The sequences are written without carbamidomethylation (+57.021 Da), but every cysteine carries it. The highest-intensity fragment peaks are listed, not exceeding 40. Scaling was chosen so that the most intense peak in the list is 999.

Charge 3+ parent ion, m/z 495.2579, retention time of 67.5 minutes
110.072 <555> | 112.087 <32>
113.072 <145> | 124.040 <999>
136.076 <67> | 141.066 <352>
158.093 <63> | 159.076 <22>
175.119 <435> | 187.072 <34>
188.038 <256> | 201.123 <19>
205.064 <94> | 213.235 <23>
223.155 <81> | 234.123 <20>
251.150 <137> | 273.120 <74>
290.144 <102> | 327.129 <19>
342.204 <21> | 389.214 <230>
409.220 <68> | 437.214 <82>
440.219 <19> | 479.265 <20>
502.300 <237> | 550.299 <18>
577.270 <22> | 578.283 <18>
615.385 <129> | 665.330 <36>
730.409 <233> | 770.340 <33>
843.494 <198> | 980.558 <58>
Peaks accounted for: 175.119 is y1 +R | 290.144 is y2 +D | 389.214 is y3 +V | 502.300 is y4 +L | 615.385 is y5 +I | 730.409 is y6 +D | 843.494 is y7 +L | 980.558 is y8 +H | 205.064 is b2 +GM(ox) | 158.093 is y1-NH3 | 273.120 is y2-NH3 | 141.066 is b2-CH4SO | 327.129 is b4-CH4SO | 577.270 is b6-CH4SO | 159.076 is int GE-CO | 187.072 is int GE | 223.155 is int LH-CO | 251.150 is int LH | 342.204 is int LDI | 437.214 is int GELH | 479.265 is int LHLD | 110.072 is imm(H) | 112.087 is imm(R-NH3)
Proposed peptide: GM(ox)GELHLDILVDR
Confidence in the match: high
Alternative assignments: nothing close
Elemental formula: C63H106N18O21S | Backbone bonds with an ion: 9 of 12 | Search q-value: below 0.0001 | Measured neutral mass: 1482.752 Da

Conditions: Organism(s): Microbacterium sp. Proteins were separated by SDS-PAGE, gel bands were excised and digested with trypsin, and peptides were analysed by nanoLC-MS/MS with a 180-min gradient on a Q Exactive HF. Conditions of this sample: strain: HG3. The digestion used trypsin. For these measurements the instrument was Q Exactive HF.